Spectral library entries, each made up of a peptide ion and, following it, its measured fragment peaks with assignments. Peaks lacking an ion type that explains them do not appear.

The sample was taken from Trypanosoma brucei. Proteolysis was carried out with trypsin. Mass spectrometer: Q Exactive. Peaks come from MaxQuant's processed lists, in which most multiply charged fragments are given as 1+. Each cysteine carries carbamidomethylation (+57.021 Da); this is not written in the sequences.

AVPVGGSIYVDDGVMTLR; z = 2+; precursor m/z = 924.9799
136.076[0.20] immonium Y
143.118[0.12] a2
169.134[0.63] internal-VP-CO
171.113[0.04] b2
173.128[0.03] internal-SI-CO
175.120[0.18] y1
197.129[0.29] internal-VP
201.124[0.13] internal-SI
202.083[0.03] internal-GGS
254.150[0.15] internal-PVG
268.165[0.05] b3
311.172[0.15] internal-PVGG
389.253[0.03] y3
398.203[0.11] internal-PVGGS
511.287[0.03] internal-PVGGSI
520.288[0.04] y4
676.380[0.54] y6
773.407[0.08] y7-H2O
791.406[0.44] y7
830.920[0.04] y16-H2O++
906.432[0.50] y8
988.486[0.27] y9-NH3
1005.503[0.41] y9
1168.567[1.00] y10
1281.644[0.14] y11
1368.669[0.03] y12
1425.681[0.13] y13
1464.737[0.04] y14-H2O
1482.732[0.30] y14
1678.854[0.55] y16
Probability: 99%

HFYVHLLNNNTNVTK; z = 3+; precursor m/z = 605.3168
110.072[0.84] immonium H
120.081[0.12] immonium F
129.103[0.31] y1-H2O
130.086[0.15] y1-NH3
136.076[0.19] immonium Y
147.113[0.19] y1
183.113[0.09] internal-VT-H2O
200.140[0.06] internal-LN-CO
201.124[0.10] internal-VT
228.135[0.19] internal-LN
229.093[0.04] internal-NN
248.160[0.16] y2
257.140[0.12] a2
285.135[0.13] b2
400.201[0.04] internal-YVH
430.189[0.06] b3-H2O
448.197[0.10] b3
547.269[0.36] b4
656.326[0.11] a5
684.326[1.00] b5
797.411[0.26] b6
904.449[0.29] y8
1017.535[0.20] y9
1252.620[0.06] b10
1267.668[0.06] y11
1335.650[0.07] b11-H2O
1450.693[0.05] b12-NH3
1467.712[0.09] b12
Probability: 99%

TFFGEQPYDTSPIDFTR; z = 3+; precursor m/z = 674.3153
101.072[0.10] immonium Q
120.081[0.39] immonium F
136.076[0.24] immonium Y
175.119[0.15] y1
183.149[0.10] internal-PI-CO
205.098[0.05] internal-FG
211.144[0.03] internal-PI
221.128[0.47] a2
249.123[0.21] b2
261.125[0.10] y4-NH3++
334.139[0.06] internal-FGE
376.150[0.12] internal-PYD
423.234[0.17] y3
462.199[0.08] internal-FGEQ
538.263[0.22] y4
564.244[0.04] b5-H2O
651.346[0.10] y5
710.316[0.09] b6
748.399[1.00] y6
835.429[0.15] y7
936.483[0.16] y8
1033.489[0.03] y9-H2O
1051.502[0.19] y9
1085.441[0.28] b9
1311.610[0.08] y11
Probability: 99%

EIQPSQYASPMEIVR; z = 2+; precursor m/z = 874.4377
101.072[0.44] immonium Q
136.076[0.12] immonium Y
175.119[0.21] y1
215.139[0.24] a2
225.124[0.17] b2-H2O
243.134[0.07] b2
295.140[0.13] internal-QPS-H2O
313.152[0.15] internal-QPS
353.183[0.18] b3-H2O
371.192[0.07] b3
689.346[0.11] y12++
831.441[0.38] y7
902.477[0.54] y8
1065.542[0.46] y9
1193.599[0.11] y10
1280.623[0.06] y11
1377.686[1.00] y12
Probability: 99%

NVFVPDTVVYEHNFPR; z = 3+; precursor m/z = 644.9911
102.056[0.19] immonium E
110.072[0.19] immonium H
120.081[0.71] immonium F
136.076[0.25] immonium Y
173.129[0.12] internal-TV-CO
175.120[0.29] y1
186.124[1.00] a2
197.129[0.14] internal-VP
201.124[0.12] internal-TV
213.087[0.19] internal-PD
214.119[0.44] b2
219.150[0.20] internal-VF-CO
247.144[0.08] internal-VF
272.172[0.54] y2
296.126[0.11] internal-PDT-H2O
314.135[0.30] internal-PDT
361.188[0.38] b3
413.204[0.18] internal-VPDT
512.273[0.15] internal-PDTVV
533.281[0.13] y4
670.340[0.25] y5
799.383[0.25] y6
962.450[0.75] y7
1061.517[0.69] y8
1160.593[0.09] y9
1261.629[0.17] y10
1455.695[0.12] y12-H2O
1473.715[0.86] y12
Probability: 99%